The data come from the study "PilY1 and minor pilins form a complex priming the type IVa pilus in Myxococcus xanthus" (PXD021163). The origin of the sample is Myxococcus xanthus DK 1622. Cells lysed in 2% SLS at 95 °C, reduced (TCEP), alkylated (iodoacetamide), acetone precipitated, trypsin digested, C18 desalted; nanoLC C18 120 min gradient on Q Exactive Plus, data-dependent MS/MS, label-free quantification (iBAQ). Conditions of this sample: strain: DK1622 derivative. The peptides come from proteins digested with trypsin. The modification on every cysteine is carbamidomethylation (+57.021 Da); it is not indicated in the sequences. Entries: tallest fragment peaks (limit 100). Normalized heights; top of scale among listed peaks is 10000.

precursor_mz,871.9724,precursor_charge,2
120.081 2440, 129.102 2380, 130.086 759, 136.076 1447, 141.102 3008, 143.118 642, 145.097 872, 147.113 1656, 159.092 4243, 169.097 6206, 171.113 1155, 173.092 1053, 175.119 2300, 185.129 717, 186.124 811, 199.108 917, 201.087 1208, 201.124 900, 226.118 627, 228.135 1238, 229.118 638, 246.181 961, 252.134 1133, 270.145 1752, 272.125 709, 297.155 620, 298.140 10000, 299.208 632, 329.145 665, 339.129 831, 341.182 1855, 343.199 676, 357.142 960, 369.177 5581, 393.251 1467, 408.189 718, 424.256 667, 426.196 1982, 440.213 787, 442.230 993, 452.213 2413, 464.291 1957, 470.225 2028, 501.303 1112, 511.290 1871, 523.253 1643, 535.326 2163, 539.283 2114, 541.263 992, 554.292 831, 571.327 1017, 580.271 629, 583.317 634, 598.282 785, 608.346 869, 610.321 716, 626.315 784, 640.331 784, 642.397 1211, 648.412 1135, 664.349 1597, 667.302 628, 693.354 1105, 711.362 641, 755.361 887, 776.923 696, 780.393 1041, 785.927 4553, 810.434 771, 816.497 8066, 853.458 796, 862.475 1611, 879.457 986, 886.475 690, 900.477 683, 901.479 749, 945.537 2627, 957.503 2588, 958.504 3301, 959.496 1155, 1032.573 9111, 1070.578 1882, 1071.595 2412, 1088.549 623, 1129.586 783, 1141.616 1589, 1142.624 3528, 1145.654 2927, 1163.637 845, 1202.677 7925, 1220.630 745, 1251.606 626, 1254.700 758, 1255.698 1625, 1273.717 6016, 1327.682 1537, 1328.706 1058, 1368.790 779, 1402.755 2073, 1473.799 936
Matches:
1. ATPAEAGLSEPALAAFVK | secure, 99%
Molecular formula: C79H127N19O25; Calculated monoisotopic mass: 1741.9251 Da; Error: +3.0 ppm; Share of listed intensity explained: 67%; Cleavages seen: 15 of 17; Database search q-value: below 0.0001; Source protein: Beta-lactamase (MXAN_6450, Q1CYE9)
Fragment matches: y1 = 147.11 | y2 = 246.18 | y3 = 393.25 | y4 = 464.29 | y5 = 535.33 | y6 = 648.41 | y8 = 816.50 | y9 = 945.54 | y10 = 1032.57 | y11 = 1145.65 | y12 = 1202.68 | y13 = 1273.72 | y14 = 1402.76 | y15 = 1473.80 | y16^2 = 785.93 | b2 = 173.09 | b3 = 270.15 | b4 = 341.18 | b5 = 470.23 | b6 = 541.26 | b7 = 598.28 | b8 = 711.36 | y1-H2O = 129.10 | y1-NH3 = 130.09 | y13-H2O = 1255.70 | y16-H2O^2 = 776.92 | b3-H2O = 252.13 | b5-H2O = 452.21 | b6-H2O = 523.25 | b7-H2O = 580.27 | b8-H2O = 693.35 | b9-H2O = 780.39 | a2 = 145.10 | a5 = 442.23 | internal-PA-CO = 141.10 | internal-GL-CO = 143.12 | internal-PA = 169.10 | internal-GL = 171.11 | internal-AL = 185.13 | internal-TP = 199.11 | internal-AE = 201.09 | internal-LS = 201.12 | internal-AEA = 272.13 | internal-PAE = 298.14 | internal-AEAG = 329.15 | internal-PAEA = 369.18 | internal-PALAA = 424.26 | internal-PAEAG = 426.20 | internal-PAEAGL = 539.28 | internal-PALAAF = 571.33 | imm. F = 120.08